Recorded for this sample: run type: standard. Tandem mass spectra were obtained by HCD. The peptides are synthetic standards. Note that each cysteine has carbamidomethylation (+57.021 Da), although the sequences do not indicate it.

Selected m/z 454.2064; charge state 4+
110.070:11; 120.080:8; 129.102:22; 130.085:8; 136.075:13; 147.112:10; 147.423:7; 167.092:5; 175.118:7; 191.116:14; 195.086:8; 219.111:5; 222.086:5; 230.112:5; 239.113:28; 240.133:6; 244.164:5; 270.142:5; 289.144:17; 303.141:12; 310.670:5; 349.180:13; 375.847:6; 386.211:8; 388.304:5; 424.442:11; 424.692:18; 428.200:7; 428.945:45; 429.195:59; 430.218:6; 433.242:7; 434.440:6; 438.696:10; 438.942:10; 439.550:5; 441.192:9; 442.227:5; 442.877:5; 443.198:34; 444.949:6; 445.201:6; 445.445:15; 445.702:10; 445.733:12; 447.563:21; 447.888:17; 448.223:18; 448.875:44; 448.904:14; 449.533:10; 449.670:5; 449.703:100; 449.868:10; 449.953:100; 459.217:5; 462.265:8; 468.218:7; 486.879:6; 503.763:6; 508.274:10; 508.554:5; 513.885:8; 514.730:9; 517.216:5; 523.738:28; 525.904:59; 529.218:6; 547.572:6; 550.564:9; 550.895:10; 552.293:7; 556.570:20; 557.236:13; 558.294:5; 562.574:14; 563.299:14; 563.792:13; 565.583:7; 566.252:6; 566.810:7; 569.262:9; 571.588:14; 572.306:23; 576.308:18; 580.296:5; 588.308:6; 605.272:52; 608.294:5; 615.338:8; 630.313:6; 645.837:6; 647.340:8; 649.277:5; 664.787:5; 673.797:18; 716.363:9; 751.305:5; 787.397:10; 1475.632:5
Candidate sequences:
* THTQHYECYRYQK [99%]
PTMs: only the fixed ones
Molecular formula: C79H112N24O24S
Precursor mass error: -2.0 ppm
Share of listed intensity explained: 48%
Backbone bonds with an ion: 8 of 12
Measured neutral mass: 1812.796 Da
Residues whose order the peaks leave open: T3-Q4, C8-Y11
Explained peaks:
immonium H: 110.070
y1-H2O: 129.102
y1-NH3: 130.085
immonium Y: 136.075
y1: 147.112
b2: 239.113
b5 2+: 303.141
y12 4+: 428.945
y12 4+ M+1: 429.195
y9 3+: 449.533
parent-H2O 4+: 449.703
y9 3+ M+1: 449.868
parent-NH3 4+: 449.953
y6 2+: 459.217
b4: 468.218
b11 3+: 513.885
y7-H2O 2+: 514.730
y7 2+: 523.738
y11 3+: 525.904
b12 3+: 556.570
y12 3+: 571.588
b5: 605.272
y9-H2O 2+: 664.787
y9 2+: 673.797
b6-NH3: 751.305